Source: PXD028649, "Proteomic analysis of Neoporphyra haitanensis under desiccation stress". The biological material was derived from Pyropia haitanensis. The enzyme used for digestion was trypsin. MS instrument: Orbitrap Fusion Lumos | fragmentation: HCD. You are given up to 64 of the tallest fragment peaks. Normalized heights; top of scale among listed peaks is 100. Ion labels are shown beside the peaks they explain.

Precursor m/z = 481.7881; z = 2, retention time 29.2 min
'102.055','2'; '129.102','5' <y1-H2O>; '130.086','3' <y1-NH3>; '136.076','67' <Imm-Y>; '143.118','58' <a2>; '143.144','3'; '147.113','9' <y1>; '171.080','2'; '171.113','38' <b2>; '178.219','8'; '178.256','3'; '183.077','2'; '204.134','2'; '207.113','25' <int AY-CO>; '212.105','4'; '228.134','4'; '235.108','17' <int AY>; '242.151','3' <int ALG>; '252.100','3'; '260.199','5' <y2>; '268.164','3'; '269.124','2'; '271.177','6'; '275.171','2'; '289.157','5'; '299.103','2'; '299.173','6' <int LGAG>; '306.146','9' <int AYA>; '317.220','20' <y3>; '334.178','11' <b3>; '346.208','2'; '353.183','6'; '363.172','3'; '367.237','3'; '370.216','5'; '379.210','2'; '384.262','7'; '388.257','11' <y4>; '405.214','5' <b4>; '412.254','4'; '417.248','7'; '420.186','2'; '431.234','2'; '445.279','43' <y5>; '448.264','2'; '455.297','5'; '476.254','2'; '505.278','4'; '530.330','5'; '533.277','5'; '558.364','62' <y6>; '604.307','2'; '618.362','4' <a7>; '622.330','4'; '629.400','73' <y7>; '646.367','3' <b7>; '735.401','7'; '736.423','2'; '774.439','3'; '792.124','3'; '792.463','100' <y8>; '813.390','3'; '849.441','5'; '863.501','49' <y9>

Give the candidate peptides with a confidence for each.
1. VAYALGAGLK (confident, 99%)

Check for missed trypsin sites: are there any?
No site was missed.

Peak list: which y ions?
y1, y2, y3, y4, y5, y6, y7, y8 and y9.

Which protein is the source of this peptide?
Uncharacterized protein (I4F81_007602, A0ACC3C4H2, Pyropia yezoensis), residues 231 to 240.

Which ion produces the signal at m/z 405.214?
m/z 405.214 is b4: the first 4 residues (VAYA), charge 1+.